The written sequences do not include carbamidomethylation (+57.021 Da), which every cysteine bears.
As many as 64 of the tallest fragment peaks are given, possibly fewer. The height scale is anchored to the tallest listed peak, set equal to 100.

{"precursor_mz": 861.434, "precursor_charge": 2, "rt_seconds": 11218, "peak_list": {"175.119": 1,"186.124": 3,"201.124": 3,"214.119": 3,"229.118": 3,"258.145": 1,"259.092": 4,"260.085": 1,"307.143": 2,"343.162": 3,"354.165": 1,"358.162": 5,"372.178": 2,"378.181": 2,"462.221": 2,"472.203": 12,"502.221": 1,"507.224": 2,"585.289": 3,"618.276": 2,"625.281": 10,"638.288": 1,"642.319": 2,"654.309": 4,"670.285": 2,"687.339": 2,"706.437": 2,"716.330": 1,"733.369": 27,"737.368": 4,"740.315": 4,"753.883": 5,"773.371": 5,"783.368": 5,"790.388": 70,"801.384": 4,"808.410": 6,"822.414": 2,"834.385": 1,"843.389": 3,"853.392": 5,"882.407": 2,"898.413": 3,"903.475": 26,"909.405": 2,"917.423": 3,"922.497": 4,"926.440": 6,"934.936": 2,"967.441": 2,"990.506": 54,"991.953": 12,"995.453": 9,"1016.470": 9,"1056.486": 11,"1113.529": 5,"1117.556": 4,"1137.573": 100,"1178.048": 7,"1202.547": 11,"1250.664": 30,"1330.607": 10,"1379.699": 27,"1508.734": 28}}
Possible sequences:
* NVEEIFSLGPSCTLR (0.99)
Mods: only the fixed ones | Monoisotopic mass: 1720.8454 Da | Share of listed intensity explained: 70% | Backbone bonds with an ion: 9 of 14 | From protein: Toxoplasma gondii family A protein (BN1205_029025, V4ZRE1) | Protein's organism: Toxoplasma gondii | Neutral mass: 1720.853 Da | Order not fixed by the main ion series: N1-V2, P10-L14
Identified fragments:
175.12,y1
186.12,a2
201.12,int. SL
214.12,b2
229.12,int. VE
258.15,int. SLG
259.09,int. EE
343.16,b3
354.17,int. EEI-H2O
358.16,int. VEE
372.18,int. EEI
472.20,b4
585.29,b5
733.37,y6
790.39,y7
801.38,b7-H2O
903.48,y8
990.51,y9
1137.57,y10
1250.66,y11
1379.70,y12
1508.73,y13

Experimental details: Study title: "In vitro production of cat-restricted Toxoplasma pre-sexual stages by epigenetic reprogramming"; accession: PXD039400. Species in the dataset: Homo sapiens and Toxoplasma gondii RH. The digestion used trypsin. The mass spectrometer was Q Exactive HF.